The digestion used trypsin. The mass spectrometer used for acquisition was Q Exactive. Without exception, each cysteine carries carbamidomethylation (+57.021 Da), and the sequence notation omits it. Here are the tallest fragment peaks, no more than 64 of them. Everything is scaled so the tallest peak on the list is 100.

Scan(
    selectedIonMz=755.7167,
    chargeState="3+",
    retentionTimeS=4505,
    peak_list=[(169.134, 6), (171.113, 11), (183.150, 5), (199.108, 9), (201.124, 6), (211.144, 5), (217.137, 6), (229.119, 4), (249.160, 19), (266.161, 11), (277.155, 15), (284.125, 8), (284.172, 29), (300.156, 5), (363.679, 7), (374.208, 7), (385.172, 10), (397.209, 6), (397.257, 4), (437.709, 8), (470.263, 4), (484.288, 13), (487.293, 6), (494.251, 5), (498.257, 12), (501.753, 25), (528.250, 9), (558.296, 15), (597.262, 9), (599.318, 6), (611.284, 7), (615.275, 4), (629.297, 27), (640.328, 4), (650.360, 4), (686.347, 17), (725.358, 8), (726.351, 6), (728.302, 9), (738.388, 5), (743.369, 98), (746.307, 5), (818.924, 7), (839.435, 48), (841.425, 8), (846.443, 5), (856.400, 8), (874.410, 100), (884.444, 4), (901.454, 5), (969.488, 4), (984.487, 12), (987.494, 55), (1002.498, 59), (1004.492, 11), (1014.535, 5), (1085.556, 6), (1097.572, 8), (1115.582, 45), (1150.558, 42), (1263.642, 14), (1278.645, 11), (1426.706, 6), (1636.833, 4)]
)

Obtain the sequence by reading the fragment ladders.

The neutral mass of the precursor (m/z 755.7167, 3+) is 2264.128 Da.

Here is the y series, read from the C-terminus and starting from water plus a proton (19.018):
y2 284.172: +265.154 = a mass that would fit H + K
y3 397.257: +113.085 = L/I
y4 484.288: +87.031 = S
y5 599.318: +115.030 = D
y6 686.347: +87.029 = S
y7 743.369: +57.022 = G
y8 874.410: +131.041 = M
y9 987.494: +113.084 = L/I
y10 1150.558: +163.064 = Y
y11 1263.642: +113.084 = L/I
y12 1426.706: +163.064 = Y
y14 1636.833: +210.127 = a mass that would fit L/I + P
Last y -> MH+ (whole peptide): 628.30 = residues left unassigned

b series, reading in from the N-terminus, initial value a proton (1.007):
b2 199.108: +198.101 = a mass that would fit P + T
b 385.172: +186.064 = a mass that would fit W, or A + D, or E + G
b 498.257: +113.085 = L/I
b 629.297: +131.040 = M
b 726.351: +97.054 = P
b 839.435: +113.084 = L/I
b 1002.498: +163.063 = Y
b 1115.582: +113.084 = L/I
b 1278.645: +163.063 = Y

These singly charged ions give only part of the sequence: [198.101 Da][186.064 Da]LMPLYLYLMGSDSL[265.154 Da]. I and L are not distinguished.

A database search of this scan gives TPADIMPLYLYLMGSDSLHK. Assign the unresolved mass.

The gap of 198.101 is TP, calculated 198.100.
The gap of 186.064 is AD, calculated 186.064.
The gap of 265.154 is HK, calculated 265.154.
Total: 2264.122 Da calculated, 2264.128 Da from the precursor.

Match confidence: 95%
Alternative assignments: PTADIMPLYLYLMGSDSLHK, 5%
Peak identities (best match):
171.113 a2
183.150 internal PL-28
199.108 b2
201.124 internal SL
211.144 internal PL
229.119 internal DI
249.160 internal LY-28
266.161 y2-18
277.155 internal LY
284.125 internal PAD
284.172 y2
300.156 internal ADI
363.679 y7-17^2
374.208 internal PLY
385.172 b4
397.209 internal PADI
397.257 y3
437.709 y8^2
470.263 a5
484.288 y4
487.293 internal PLYL
494.251 y9^2
498.257 b5
528.250 internal PADIM
599.318 y5
611.284 b6-18
629.297 b6
650.360 internal PLYLY
686.347 y6
725.358 y7-18
726.351 b7
743.369 y7
818.924 y14^2
839.435 b8
856.400 y8-18
874.410 y8
884.444 y15^2
969.488 y9-18
984.487 b9-18
987.494 y9
1002.498 b9
1097.572 b10-18
1115.582 b10
1150.558 y10
1263.642 y11
1278.645 b11
1426.706 y12
1636.833 y14